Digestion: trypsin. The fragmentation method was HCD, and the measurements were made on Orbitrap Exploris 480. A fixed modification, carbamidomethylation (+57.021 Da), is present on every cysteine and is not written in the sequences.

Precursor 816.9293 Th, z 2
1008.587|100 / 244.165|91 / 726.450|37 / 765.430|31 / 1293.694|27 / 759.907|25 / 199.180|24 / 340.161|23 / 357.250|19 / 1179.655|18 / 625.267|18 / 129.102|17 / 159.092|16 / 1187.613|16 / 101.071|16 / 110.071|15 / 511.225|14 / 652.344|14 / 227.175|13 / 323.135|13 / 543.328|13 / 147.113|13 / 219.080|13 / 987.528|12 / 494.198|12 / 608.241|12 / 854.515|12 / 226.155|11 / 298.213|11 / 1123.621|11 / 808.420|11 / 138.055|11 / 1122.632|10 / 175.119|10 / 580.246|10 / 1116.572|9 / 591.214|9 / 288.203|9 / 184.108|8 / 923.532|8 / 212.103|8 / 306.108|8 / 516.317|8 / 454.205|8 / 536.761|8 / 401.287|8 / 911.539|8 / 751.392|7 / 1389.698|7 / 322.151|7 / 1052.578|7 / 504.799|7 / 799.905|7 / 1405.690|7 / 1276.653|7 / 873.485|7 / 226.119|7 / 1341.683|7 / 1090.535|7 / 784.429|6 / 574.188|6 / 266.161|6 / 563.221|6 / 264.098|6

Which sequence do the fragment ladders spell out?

The neutral mass is 1631.844 Da for the 2+ precursor at m/z 816.9293.

The y ions, taken from the C-terminus, build up from water plus a proton (19.018):
y1 147.113: +128.095 = K
y2 244.165: +97.052 = P
y3 357.250: +113.085 = L/I
y4 543.328: +186.078 = W
y? 854.515: +311.187 = an open gap
y? 911.539: +57.024 = G
y? 1008.587: +97.048 = P
y? 1122.632: +114.045 = N
y? 1179.655: +57.023 = G
y? 1293.694: +114.039 = N
Spacing between the final y ion and MH+: 339.16 = an open gap

b ions: N-terminus first, starting mass one proton (1.007):
b2 212.103: +211.096 = a gap that could be N + P
b3 340.161: +128.058 = Q
b4 454.205: +114.044 = N
b5 511.225: +57.020 = G
b6 625.267: +114.042 = N
b? 1090.535: +465.268 = an open gap
b? 1389.698: +299.163 = a gap that could be L/I + W
From the end of the b ladder to the whole peptide (MH+, less water): 225.14 = a gap that could be K + P

The steps fix [211.096 Da]QNGNPG[311.187 Da]WLPK, where a mass stands for residues that they leave open. Leu and Ile weigh the same, so both are written L.

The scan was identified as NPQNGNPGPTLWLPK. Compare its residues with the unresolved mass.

- NP: calculated 211.096, observed 211.096
- PTL: calculated 311.185, observed 311.187
Total: 1631.842 Da calculated, 1631.844 Da from the precursor.

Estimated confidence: 99%
What each peak is: 101.071 = Q immonium, 129.102 = y1-H2O, 147.113 = y1, 159.092 = W immonium, 184.108 = a2, 212.103 = b2, 226.119 = int PQ, 226.155 = y2-H2O, 244.165 = y2, 322.151 = b3-H2O, 323.135 = b3-NH3, 340.161 = b3, 357.250 = y3, 454.205 = b4, 494.198 = b5-NH3, 504.799 = y9++, 511.225 = b5, 543.328 = y4, 608.241 = b6-NH3, 625.267 = b6, 652.344 = int PGPTLW, 751.392 = y14-NH3++, 759.907 = y14++, 808.420 = precursor-NH3++, 854.515 = y7, 911.539 = y8, 1008.587 = y9, 1090.535 = b11, 1122.632 = y10, 1179.655 = y11, 1293.694 = y12, 1389.698 = b13